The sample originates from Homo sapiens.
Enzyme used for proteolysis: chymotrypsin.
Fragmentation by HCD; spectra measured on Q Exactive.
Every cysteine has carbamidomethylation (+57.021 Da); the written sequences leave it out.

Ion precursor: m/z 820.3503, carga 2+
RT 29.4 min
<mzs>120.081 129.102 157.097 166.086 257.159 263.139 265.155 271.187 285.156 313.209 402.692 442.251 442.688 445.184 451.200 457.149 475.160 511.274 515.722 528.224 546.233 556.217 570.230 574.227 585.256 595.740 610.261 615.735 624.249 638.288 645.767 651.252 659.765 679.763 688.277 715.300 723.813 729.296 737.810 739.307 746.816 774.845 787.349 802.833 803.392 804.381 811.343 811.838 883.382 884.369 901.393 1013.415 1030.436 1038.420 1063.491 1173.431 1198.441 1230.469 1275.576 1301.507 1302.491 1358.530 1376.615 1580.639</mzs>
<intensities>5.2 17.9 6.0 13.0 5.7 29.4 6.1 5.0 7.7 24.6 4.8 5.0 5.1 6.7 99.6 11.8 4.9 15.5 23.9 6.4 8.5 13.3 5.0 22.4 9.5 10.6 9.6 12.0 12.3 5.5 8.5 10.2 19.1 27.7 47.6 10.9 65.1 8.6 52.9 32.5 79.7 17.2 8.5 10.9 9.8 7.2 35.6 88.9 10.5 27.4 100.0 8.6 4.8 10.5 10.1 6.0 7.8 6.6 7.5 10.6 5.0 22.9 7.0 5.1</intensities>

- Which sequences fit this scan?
  RRECPSDECGAGVF - 99%

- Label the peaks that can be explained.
  166.09 -> y1 | 265.16 -> y2 | 610.26 -> y6 | 739.31 -> y7 | 1038.42 -> y10 | 1198.44 -> y11 | 313.21 -> b2 | 442.25 -> b3 | 901.39 -> b7 | 451.20 -> b7^2 | 1030.44 -> b8 | 515.72 -> b8^2 | 595.74 -> b9^2 | 624.25 -> b10^2 | 659.77 -> b11^2 | 688.28 -> b12^2 | 737.81 -> b13^2 | 585.26 -> b4-NH3 | 883.38 -> b7-H2O | 884.37 -> b7-NH3 | 442.69 -> b7-NH3^2 | 1013.42 -> b8-NH3 | 1173.43 -> b9-NH3 | 1230.47 -> b10-NH3 | 615.74 -> b10-NH3^2 | 1301.51 -> b11-NH3 | 651.25 -> b11-NH3^2 | 1358.53 -> b12-NH3 | 679.76 -> b12-NH3^2 | 729.30 -> b13-NH3^2 | 811.34 -> p-H2O^2 | 811.84 -> p-NH3^2 | 129.10 -> GV-CO internal | 157.10 -> GV internal | 285.16 -> GAGV internal | 120.08 -> immonium F

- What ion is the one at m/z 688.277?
  You are looking at b12^2 at m/z 688.277, which corresponds to the first 12 residues (RRECPSDECGAG), charge 2+.

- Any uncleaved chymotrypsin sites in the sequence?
  Missed sites: 0.

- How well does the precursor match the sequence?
  The calculated value is m/z 820.3512, and the resulting error is -1.1 ppm.